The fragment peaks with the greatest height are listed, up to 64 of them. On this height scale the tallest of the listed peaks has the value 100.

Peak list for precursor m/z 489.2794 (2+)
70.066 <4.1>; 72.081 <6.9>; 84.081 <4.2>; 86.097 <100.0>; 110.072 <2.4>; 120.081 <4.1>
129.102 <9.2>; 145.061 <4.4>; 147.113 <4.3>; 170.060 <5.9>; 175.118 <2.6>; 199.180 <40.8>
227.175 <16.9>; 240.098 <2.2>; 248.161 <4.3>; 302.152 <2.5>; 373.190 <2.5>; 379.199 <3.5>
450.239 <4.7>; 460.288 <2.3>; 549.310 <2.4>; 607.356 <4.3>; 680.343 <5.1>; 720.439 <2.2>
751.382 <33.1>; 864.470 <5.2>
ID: ILAMVAMTK (0.99)
Modifications: none
Calculated mass: 976.5449 Da
Precursor error: -0.7 ppm
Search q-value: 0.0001
Source protein: Glutaminase-asparaginase (ansB, Q88K39)
Neutral mass: 976.544 Da
Residues whose order the peaks leave open: none
Interpreted peaks:
  147.113 y(1)
  248.161 y(2)
  379.199 y(3)
  450.239 y(4)
  549.310 y(5)
  680.343 y(6)
  751.382 y(7)
  864.470 y(8)
  227.175 b(2)
  129.102 y(1)-H2O
  199.180 a(2)
  302.152 AMV internal
  373.190 AMVA internal
  72.081 immonium V
  84.081 immonium K-NH3
  86.097 immonium L/I

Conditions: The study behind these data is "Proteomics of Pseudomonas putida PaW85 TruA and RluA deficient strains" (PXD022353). The sample material stems from Pseudomonas putida KT2440. Sample details: strain: PaW85 (KT2440 isogenic); material: whole cells; genotype: truA deletion; medium: M9 glucose + casamino acids; time: mid-log phase. The proteins were cleaved with trypsin. MS instrument: LTQ Orbitrap XL.